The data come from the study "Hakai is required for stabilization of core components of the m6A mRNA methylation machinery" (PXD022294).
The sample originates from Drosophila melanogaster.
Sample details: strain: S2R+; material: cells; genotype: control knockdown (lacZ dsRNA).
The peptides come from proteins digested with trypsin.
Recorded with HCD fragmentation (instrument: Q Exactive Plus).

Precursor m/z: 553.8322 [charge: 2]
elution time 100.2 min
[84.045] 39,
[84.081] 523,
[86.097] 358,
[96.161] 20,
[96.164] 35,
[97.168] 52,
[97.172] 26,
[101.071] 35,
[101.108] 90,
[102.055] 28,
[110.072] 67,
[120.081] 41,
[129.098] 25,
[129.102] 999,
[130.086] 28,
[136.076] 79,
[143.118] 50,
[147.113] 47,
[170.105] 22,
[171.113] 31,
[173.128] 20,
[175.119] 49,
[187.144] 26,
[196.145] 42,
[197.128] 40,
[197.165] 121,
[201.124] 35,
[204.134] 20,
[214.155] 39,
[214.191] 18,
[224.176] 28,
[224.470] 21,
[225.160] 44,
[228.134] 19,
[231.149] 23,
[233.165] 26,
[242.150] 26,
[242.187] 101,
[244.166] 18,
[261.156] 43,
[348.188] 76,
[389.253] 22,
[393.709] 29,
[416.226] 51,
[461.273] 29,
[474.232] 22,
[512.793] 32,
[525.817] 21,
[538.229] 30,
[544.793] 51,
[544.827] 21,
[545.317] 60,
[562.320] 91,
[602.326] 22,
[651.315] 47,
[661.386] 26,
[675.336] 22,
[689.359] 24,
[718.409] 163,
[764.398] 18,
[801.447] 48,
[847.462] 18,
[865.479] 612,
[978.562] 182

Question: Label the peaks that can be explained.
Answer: 84.08 [imm. K-17], 86.10 [imm. L/I], 101.11 [a1], 120.08 [imm. F], 129.10 [y1-18], 130.09 [y1-17], 147.11 [y1], 173.13 [internal-VT-28], 201.12 [internal-VT], 204.13 [y2], 214.19 [a2], 224.18 [b2-18], 225.16 [b2-17], 242.19 [b2], 261.16 [y3], 348.19 [y4], 389.25 [b3], 461.27 [y5], 544.83 [p-18^2], 545.32 [p-17^2], 562.32 [y6], 661.39 [y7], 718.41 [y8], 847.46 [y9-18], 865.48 [y9], 978.56 [y10]

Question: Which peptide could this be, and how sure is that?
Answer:
  KIFGVTLSGGK - secure

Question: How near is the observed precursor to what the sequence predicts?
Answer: Expected m/z 553.8320; deviation +0.3 ppm.

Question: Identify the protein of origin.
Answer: Protein DOP1 homolog (CG15099, A1ZBE8), residues 1181 to 1191; number of other genes with the same peptide: 1.

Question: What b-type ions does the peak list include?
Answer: b2 and b3.